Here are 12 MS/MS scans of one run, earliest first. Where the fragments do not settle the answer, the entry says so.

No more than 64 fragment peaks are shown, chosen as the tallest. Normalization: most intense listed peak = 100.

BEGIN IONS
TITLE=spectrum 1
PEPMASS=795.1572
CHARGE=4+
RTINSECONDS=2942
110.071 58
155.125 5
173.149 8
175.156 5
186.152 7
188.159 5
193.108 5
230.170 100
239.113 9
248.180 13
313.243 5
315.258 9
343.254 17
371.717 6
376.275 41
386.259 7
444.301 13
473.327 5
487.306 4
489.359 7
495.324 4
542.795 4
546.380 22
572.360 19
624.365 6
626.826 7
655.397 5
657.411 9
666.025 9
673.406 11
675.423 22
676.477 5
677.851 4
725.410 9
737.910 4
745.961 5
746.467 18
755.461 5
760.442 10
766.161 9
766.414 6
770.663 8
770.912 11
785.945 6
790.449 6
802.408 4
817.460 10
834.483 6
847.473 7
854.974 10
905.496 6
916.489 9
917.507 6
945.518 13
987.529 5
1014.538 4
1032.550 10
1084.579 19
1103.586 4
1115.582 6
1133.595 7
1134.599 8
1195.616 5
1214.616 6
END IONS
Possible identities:
1. [TMT6plex]-LTQTSGQSTHTHK[TMT6plex]EPAS[Phospho]GDEGIK[TMT6plex] selected as M+1 (0.99)
Chemical formula: C123[13C]12H222N34[15N]3O48P
Protein's organism: Homo sapiens
Measured neutral mass: 3176.600 Da (M+1 peak)
Matched peaks:
intact tag	230.170
imm(H)	110.071
y1	376.275
y3	546.380
y4	675.423
b3	572.360
y9-H3PO4	1084.579
b1	343.254
b7	945.518
b2	444.301
b4	673.406
b5	760.442
b8	1032.550
b6	817.460
y4-H2O	657.411
a1	315.258
internal-TH	239.113
y7-H3PO4	916.489
internal-THK[TMT6plex]E	725.410
b9 iso1	1134.599
b9	1133.595
y6	847.473
b10-H2O(2+)	626.826
y2	489.359
b9-H2O	1115.582
y11-H3PO4(2+)	785.945
internal-HK[TMT6plex]E	624.365
y5	790.449
y8-H3PO4	987.529
b4-H2O	655.397
internal-HK[TMT6plex]	495.324
internal-K[TMT6plex]E	487.306
y9-H3PO4(2+)	542.795
b8-H2O	1014.538

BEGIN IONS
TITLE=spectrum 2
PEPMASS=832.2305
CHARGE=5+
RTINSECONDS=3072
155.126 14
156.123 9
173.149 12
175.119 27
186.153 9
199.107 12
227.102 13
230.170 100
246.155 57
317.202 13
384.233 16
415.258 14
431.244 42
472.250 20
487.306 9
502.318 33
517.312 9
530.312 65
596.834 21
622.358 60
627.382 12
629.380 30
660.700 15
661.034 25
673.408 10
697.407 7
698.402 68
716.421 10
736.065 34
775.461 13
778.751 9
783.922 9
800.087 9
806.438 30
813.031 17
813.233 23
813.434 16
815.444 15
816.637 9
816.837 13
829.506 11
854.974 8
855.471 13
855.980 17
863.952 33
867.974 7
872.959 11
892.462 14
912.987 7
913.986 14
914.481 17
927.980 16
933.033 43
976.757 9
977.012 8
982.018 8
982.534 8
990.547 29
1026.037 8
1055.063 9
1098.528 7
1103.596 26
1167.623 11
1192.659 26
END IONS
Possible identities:
1. [TMT6plex]-SNVVS[Phospho]PTK[TMT6plex]NEDNGAPENSVEK[TMT6plex]PHEK[TMT6plex]PEAR selected as M+1 (0.65)
2. [TMT6plex]-SNVVSPTK[TMT6plex]NEDN[Deamidated]GAPENS[Phospho]VEK[TMT6plex]PHEK[TMT6plex]PEAR (0.25)
3. [TMT6plex]-SNVVSPT[Phospho]K[TMT6plex]NEDNGAPENSVEK[TMT6plex]PHEK[TMT6plex]PEAR selected as M+1 (0.10)
Protein's organism: Homo sapiens
Measured neutral mass: 4156.116 Da (M+1 peak)
Matched peaks for the first candidate:
intact tag	230.170
b5-H3PO4	698.402
b3	530.312
y12(3+)	622.358
y2	246.155
y12(2+)	933.033
b2	431.244
a3	502.318
b4	629.380
b11-H3PO4(2+)	806.438
y1	175.119
y8	1192.659
y8(2+)	596.834
y4	472.250
internal-PTK[TMT6plex]NED	914.481
y5(2+)	415.258
b1	317.202
internal-PE	227.102
y9(2+)	775.461
b8-H3PO4(2+)	627.382
internal-PT	199.107
y5	829.506
internal-SVEK[TMT6plex]	673.408
y9(3+)	517.312
internal-EK[TMT6plex]	487.306

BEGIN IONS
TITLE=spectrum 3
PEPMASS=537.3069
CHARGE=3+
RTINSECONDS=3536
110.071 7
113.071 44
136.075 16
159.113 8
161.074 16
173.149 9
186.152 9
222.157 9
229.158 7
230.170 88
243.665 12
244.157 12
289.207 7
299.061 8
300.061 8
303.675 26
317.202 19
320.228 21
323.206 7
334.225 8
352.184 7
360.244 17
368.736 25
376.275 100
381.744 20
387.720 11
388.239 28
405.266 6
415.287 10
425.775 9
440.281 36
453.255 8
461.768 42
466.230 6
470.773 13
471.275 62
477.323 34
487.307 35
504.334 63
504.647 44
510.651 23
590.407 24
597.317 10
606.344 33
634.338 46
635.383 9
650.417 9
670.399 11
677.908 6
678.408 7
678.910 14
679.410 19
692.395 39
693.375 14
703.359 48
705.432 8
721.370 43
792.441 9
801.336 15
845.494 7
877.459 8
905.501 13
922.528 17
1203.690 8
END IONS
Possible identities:
1. [TMT6plex]-ARPLS[Phospho]ADLTK[TMT6plex] (0.50)
Measured neutral mass: 1608.899 Da
Matched peaks:
y1	376.275
intact tag	230.170
precursor-H3PO4(3+)	504.647
b7-H3PO4(2+)	461.768
b2-NH3	440.281
y2	477.323
b5-H3PO4(2+)	368.736
y3	590.407
b7-H3PO4	922.528
b4-NH3	650.417
y4	705.432
b4(2+)	334.225
y6-H3PO4	845.494
b2(2+)	229.158

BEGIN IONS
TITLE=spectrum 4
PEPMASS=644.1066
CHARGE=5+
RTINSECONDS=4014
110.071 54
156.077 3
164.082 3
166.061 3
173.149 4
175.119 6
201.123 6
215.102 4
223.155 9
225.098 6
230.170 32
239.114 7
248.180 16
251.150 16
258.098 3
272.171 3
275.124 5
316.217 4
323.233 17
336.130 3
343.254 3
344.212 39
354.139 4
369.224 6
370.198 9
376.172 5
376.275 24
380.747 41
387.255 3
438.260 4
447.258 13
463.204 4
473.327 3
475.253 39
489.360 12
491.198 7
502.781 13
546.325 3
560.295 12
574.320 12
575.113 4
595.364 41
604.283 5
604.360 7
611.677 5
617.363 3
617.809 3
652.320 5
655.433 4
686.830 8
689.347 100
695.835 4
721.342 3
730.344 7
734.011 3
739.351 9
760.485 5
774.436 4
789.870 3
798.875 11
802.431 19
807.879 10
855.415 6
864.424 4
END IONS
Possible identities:
1. [TMT6plex]-NMVDLVNTHHLHSSS[Phospho]DDEDDRLK[TMT6plex] selected as M+1 (0.75)
2. [TMT6plex]-NMVDLVNTHHLHSS[Phospho]SDDEDDRLK[TMT6plex] selected as M+1 (0.15)
The site of the modification is ambiguous.
Protein's organism: Homo sapiens
Measured neutral mass: 3215.497 Da (M+1 peak)
Matched peaks for the first candidate:
b4	689.347
imm(H)	110.071
y4(2+)	380.747
b1	344.212
b2	475.253
intact tag	230.170
y1	376.275
b5	802.431
y3(2+)	323.233
internal-HL	251.150
a2	447.258
y6(2+)	502.781
y7(2+)	560.295
b3	574.320
y2	489.360
y12-H3PO4(2+)	807.879
y11-H3PO4(2+)	739.351
internal-HL-CO	223.155
internal-TH	239.114
internal-HS	225.098
internal-THH	376.172
y4	760.485
internal-HH	275.124
y9-H3PO4(2+)	652.320
y10-H3PO4(2+)	695.835
y13-H3PO4(2+)	864.424
a1	316.217
internal-VD	215.102
y5(2+)	438.260
a5	774.436
y8(2+)	617.809
a3	546.325

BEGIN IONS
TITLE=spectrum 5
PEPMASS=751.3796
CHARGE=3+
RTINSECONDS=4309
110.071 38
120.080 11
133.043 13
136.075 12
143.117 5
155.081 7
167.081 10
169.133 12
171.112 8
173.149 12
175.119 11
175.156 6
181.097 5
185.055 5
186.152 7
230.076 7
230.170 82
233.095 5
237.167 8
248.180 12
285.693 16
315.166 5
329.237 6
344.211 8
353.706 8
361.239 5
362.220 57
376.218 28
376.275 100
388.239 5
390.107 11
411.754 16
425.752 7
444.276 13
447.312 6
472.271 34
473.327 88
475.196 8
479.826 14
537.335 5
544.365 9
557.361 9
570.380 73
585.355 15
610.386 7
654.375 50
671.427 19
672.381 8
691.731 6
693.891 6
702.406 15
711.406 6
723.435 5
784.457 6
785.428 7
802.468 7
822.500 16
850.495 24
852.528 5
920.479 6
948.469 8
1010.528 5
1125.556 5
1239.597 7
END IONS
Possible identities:
1. [TMT6plex]-GGQLS[Phospho]PVC[Carbamidomethyl]N[Deamidated]GGIMTPPK[TMT6plex] (0.90)
Chemical formula: C88[13C]8H161N22[15N]2O31PS2
Mass error: +1.0 ppm
Protein's organism: Homo sapiens
Measured neutral mass: 2251.117 Da
Matched peaks:
y1	376.275
y2	473.327
intact tag	230.170
y3	570.380
b5-H3PO4	654.375
b3	472.271
b7-H3PO4	850.495
y4	671.427
y3(2+)	285.693
b4	585.355
imm(C(cam))	133.043
a3	444.276
internal-C[Carbamidomethyl]N[Deamidated]GG	390.107
a4	557.361
b7	948.469
b2	344.211
internal-GI	171.112
y2(2+)	237.167
internal-N[Deamidated]GG	230.076
y5	802.468
b11-H3PO4	1239.597
y5-H2O	784.457
a7	920.479
b8-H3PO4	1010.528
internal-GI-CO	143.117
internal-MT	233.095
b9-H3PO4	1125.556

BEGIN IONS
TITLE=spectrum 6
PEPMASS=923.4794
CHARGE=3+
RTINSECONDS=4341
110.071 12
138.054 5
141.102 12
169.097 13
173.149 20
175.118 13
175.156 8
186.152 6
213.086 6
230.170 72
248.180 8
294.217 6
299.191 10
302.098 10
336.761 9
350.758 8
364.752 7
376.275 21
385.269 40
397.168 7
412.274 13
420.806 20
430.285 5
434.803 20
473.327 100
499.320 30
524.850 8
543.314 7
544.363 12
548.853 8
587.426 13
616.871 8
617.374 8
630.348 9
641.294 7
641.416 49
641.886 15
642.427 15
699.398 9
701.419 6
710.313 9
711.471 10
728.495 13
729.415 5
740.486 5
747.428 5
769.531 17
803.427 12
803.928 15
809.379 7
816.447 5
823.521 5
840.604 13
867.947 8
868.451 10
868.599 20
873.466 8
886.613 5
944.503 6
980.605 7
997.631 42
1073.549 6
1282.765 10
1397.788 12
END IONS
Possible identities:
1. [TMT6plex]-S[Phospho]LMSVSGAETVNGEVPATPVK[TMT6plex]R selected as M+1 (0.95)
Chemical formula: C110[13C]8H202N29[15N]2O40PS
Protein's organism: Homo sapiens
Measured neutral mass: 2767.416 Da (M+1 peak)
Matched peaks:
intact tag	230.170
y7	997.631
y7(2+)	499.320
y10(2+)	641.886
y4	728.495
b2-H3PO4	412.274
y1	175.118
y10	1282.765
y4-NH3	711.471
b4-H3PO4	630.348
b4-H2O	710.313
y8(2+)	548.853
b7-H3PO4	873.466
b3	641.294
b1	397.168
b3-H3PO4	543.314
y7-NH3	980.605
y4(2+)	364.752
b5-H2O	809.379
b9-H3PO4	1073.549
b8-H3PO4	944.503
b5-H3PO4	729.415
internal-PATPVK[TMT6plex]	823.521
b6-H3PO4	816.447

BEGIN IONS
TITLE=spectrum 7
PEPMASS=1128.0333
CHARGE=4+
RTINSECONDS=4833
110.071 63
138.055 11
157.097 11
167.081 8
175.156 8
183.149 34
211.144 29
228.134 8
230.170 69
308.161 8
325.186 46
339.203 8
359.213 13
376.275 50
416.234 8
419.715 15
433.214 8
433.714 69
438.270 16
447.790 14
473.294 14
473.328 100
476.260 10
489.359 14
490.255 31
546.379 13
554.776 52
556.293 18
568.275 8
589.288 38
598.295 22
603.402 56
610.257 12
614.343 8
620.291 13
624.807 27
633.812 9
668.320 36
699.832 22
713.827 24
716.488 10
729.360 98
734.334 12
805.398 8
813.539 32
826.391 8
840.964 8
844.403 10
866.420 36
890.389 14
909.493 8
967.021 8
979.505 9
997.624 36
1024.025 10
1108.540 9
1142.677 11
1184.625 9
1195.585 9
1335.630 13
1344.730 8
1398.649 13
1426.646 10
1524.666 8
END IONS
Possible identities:
1. [TMT6plex]-EGPTDHLESAC[Carbamidomethyl]PLNLPLQNNHTAADM[Oxidation]YLS[Phospho]PVRS[Phospho]PK[TMT6plex] selected as M+2 (0.50)
2. [TMT6plex]-EGPTDHLESAC[Carbamidomethyl]PLNLPLQNNHTAADM[Oxidation]Y[Phospho]LSPVRS[Phospho]PK[TMT6plex] selected as M+2 (0.25)
3. [TMT6plex]-EGPTDHLESAC[Carbamidomethyl]PLNLPLQNNHT[Phospho]AADM[Oxidation]YLSPVRS[Phospho]PK[TMT6plex] selected as M+2 (0.10)
The site of the modification is ambiguous.
Protein's organism: Homo sapiens
Measured neutral mass: 4508.104 Da (M+2 peak)
Matched peaks for the first candidate:
y2	473.328
b5	729.360
intact tag	230.170
b6(2+)	433.714
imm(H)	110.071
b8(2+)	554.776
y1	376.275
internal-PLN	325.186
b9-H2O(2+)	589.288
b6	866.420
internal-PL-CO	183.149
b7(2+)	490.255
internal-PL	211.144
b10-H2O(2+)	624.807
b11(2+)	713.827
b9(2+)	598.295
internal-PLNL	438.270
y6-H3PO4(2+)	447.790
a11	1398.649
b1	359.213
b11	1426.646
b9	1195.585
b10(2+)	633.812
b8	1108.540
b7	979.505
b2	416.234
internal-LN	228.134
internal-PLQ	339.203

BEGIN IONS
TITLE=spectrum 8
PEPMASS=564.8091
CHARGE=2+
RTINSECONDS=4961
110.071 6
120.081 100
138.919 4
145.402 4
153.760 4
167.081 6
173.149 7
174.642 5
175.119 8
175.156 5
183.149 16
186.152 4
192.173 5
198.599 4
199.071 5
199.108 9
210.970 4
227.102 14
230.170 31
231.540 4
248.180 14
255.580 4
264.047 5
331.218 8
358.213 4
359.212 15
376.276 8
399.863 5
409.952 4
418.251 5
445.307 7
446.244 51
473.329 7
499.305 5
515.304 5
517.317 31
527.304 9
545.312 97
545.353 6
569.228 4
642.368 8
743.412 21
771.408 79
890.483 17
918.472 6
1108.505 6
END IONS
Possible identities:
1. [TMT6plex]-TLS[Phospho]VSRR selected as M+1 (0.20)
2. [TMT6plex]-T[Phospho]LSVSRR selected as M+1 (0.15)
3. [TMT6plex]-TLSVS[Phospho]RR selected as M+1 (0.10)
The site of the modification is ambiguous.
Measured neutral mass: 1127.604 Da (M+1 peak)
Matched peaks for the first candidate:
intact tag	230.170
y4	517.317
y1	175.119
b1	331.218
y3	418.251
y4-H2O	499.305

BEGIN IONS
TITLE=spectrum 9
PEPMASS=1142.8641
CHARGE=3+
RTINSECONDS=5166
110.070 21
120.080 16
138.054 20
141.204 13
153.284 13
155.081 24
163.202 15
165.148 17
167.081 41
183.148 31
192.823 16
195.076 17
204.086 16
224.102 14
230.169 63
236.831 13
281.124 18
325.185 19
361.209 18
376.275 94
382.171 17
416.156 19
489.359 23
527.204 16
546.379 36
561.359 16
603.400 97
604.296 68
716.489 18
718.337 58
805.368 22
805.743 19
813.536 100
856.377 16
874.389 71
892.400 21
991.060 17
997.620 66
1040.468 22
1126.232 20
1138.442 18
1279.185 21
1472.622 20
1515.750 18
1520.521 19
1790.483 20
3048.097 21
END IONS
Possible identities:
1. [TMT6plex]-MQN[Deamidated]NS[Phospho]S[Phospho]PSISPNTSFTSDGSPSPLGGIK[TMT6plex] (0.75)
2. [TMT6plex]-MQ[Deamidated]NNS[Phospho]S[Phospho]PSISPNTSFTSDGSPSPLGGIK[TMT6plex] (0.10)
Protein's organism: Homo sapiens
Measured neutral mass: 3425.570 Da
Matched peaks for the first candidate:
y6	813.536
y4	603.400
y1	376.275
b3	604.296
y8	997.620
intact tag	230.169
b4	718.337
y3	546.379
y2	489.359
internal-PLGG	325.185
b8-H3PO4	1138.442
y5	716.489
b1	361.209
imm(F)	120.080

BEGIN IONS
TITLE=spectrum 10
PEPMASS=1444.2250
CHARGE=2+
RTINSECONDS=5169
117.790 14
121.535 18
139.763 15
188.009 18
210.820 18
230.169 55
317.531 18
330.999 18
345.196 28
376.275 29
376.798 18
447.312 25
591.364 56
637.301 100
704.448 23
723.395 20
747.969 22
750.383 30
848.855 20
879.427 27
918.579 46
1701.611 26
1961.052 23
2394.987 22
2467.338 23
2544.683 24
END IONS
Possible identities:
1. [TMT6plex]-DYEIES[Phospho]QNPLASPTN[Deamidated]TLLGSAK[TMT6plex] (0.50)
2. [TMT6plex]-DYEIESQNPLAS[Phospho]PTNTLLGSAK[TMT6plex] selected as M+1 (0.20)
3. [TMT6plex]-DYEIES[Phospho]QNPLASPTNTLLGSAK[TMT6plex] selected as M+1 (0.10)
Measured neutral mass: 2886.435 Da
Matched peaks for the first candidate:
b3	637.301
y4	591.364
intact tag	230.169
y7	918.579
b4	750.383
y1	376.275
b1	345.196
b5	879.427
y2	447.312
y5	704.448

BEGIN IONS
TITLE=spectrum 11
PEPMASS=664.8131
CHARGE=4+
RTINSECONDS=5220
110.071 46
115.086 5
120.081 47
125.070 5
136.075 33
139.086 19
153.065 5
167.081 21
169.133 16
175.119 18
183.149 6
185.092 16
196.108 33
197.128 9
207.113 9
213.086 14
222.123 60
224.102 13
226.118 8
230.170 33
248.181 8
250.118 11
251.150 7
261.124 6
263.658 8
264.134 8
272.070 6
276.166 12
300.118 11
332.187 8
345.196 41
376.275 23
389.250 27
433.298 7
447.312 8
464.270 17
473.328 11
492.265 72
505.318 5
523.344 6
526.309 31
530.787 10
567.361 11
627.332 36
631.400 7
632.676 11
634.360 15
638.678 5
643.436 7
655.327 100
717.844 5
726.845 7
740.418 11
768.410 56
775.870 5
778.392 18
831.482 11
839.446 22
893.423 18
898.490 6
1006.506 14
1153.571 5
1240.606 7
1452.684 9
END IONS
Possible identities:
1. [TMT6plex]-DFYLATS[Phospho]PPDSFLDDHHLTR (0.90)
2. [TMT6plex]-DFYLAT[Phospho]SPPDSFLDDHHLTR (0.10)
The site of the modification is ambiguous.
Chemical formula: C114[13C]4H172N28[15N]O39P
Mass error: +0.9 ppm
Protein's organism: Homo sapiens
Measured neutral mass: 2655.223 Da
Matched peaks for the first candidate:
b3	655.327
b2	492.265
b4	768.410
imm(F)	120.081
imm(H)	110.071
b1	345.196
a3	627.332
imm(Y)	136.075
intact tag	230.170
y4	526.309
y3	389.250
b5	839.446
y1	175.119
y7	893.423
y6	778.392
a2	464.270
internal-PD-CO	185.092
internal-PD	213.086
y8	1006.506
y2	276.166
internal-PDS	300.118
a4	740.418
y12	1452.684
y4(2+)	263.658
y5(2+)	332.187
y10	1240.606
y12(2+)	726.845
internal-HL	251.150
y9	1153.571
y12-H2O(2+)	717.844

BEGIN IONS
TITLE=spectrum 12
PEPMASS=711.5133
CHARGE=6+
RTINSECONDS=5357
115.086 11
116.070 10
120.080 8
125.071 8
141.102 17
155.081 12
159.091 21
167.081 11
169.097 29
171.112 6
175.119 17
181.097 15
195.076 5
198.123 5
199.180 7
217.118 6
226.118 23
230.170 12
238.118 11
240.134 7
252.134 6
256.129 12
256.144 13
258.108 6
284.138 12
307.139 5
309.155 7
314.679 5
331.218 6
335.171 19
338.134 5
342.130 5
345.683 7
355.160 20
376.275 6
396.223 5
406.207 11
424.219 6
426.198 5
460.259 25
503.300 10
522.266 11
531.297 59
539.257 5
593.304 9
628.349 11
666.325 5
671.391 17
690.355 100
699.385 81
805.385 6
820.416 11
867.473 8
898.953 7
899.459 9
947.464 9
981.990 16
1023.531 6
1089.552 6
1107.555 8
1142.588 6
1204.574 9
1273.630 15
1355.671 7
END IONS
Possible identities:
1. [TMT6plex]-TEAPAPASSTPQEPWPGPTAPS[Phospho]PTSRPPWAVDPAFAER selected as M+1 (0.85)
Chemical formula: C186[13C]4H282N48[15N]O61P
Protein's organism: Homo sapiens
Measured neutral mass: 4263.036 Da (M+1 peak)
Matched peaks:
y6	690.355
b5	699.385
b3	531.297
internal-AP	169.097
b2	460.259
internal-PQ	226.118
imm(W)	159.091
internal-PQE	355.160
internal-AP-CO	141.102
y1	175.119
a5	671.391
y18-H3PO4(2+)	981.990
internal-PW-CO	256.144
internal-PW	284.138
internal-PG	155.081
internal-PAS	256.129
intact tag	230.170
y4	522.266
b4	628.349
internal-PAS-H2O	238.118
a3	503.300
y16(2+) iso1	899.459
y5	593.304
imm(F)	120.080
b7	867.473
y6(2+)	345.683
y12	1355.671
y16(2+)	898.953
internal-APA	240.134
internal-PGP	252.134
y7	805.385
internal-AV	171.112
internal-QE	258.108
internal-PAPAS	424.219
b1	331.218
b10	1142.588
b9-H2O	1023.531
internal-PPWAVD	666.325
internal-PQ-CO	198.123

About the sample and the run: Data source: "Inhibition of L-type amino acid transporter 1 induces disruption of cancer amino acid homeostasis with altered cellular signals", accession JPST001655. Species: Homo sapiens. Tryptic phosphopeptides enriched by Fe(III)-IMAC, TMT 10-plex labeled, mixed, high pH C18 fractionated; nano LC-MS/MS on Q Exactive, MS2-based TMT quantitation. Sample details: material: biliary tract cancer cells; strain: KKU-100; time: 15 min; extract: Fe(III)-IMAC phosphopeptide enrichment. Protein digestion was performed with trypsin. Instrument | Q Exactive.